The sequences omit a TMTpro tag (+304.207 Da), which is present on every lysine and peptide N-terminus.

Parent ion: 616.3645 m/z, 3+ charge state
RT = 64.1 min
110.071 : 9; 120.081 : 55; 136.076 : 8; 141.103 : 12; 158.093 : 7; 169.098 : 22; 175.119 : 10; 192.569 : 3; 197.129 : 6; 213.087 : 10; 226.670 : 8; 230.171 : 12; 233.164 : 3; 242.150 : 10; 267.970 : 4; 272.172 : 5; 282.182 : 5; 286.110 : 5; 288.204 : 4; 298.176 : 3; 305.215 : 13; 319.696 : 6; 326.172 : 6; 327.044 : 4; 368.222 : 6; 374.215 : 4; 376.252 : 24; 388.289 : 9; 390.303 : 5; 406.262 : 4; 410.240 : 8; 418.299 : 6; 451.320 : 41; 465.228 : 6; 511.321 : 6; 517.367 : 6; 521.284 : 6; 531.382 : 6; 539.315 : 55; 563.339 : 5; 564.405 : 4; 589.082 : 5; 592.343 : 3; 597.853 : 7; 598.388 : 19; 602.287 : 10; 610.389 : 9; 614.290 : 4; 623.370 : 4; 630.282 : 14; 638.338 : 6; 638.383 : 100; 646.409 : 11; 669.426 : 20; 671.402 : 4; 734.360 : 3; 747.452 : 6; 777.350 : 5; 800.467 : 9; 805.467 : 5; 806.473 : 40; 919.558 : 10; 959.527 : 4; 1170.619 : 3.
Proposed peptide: AYVPALQMAFK (99%)
PTMs: only the fixed ones
Chemical formula: C75[13C]14H141N15[15N]4O20S
Precursor error: +2.4 ppm
Share of listed intensity explained: 64%
Backbone bonds with an ion: 9 of 10
Organism: Homo sapiens
Precursor neutral mass: 1846.072 Da
What each peak is: 120.081 -> imm F, 136.076 -> imm Y, 141.103 -> internal PA-CO, 169.098 -> internal PA, 197.129 -> internal VP, 242.150 -> internal LQ, 282.182 -> internal PAL, 305.215 -> cleaved tag, 376.252 -> b1, 410.240 -> internal PALQ, 451.320 -> y1, 511.321 -> a2, 539.315 -> b2, 598.388 -> y2, 610.389 -> a3, 638.383 -> b3, 669.426 -> y3, 800.467 -> y4, 806.473 -> b5, 919.558 -> b6

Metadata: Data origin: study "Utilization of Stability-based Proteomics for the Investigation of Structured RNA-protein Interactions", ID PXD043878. Organism of origin: Homo sapiens. The sample: strain: LNCaP; material: nuclear lysate. The protease used was trypsin. The instrument in this experiment was Orbitrap Exploris 480; ions were fragmented by HCD.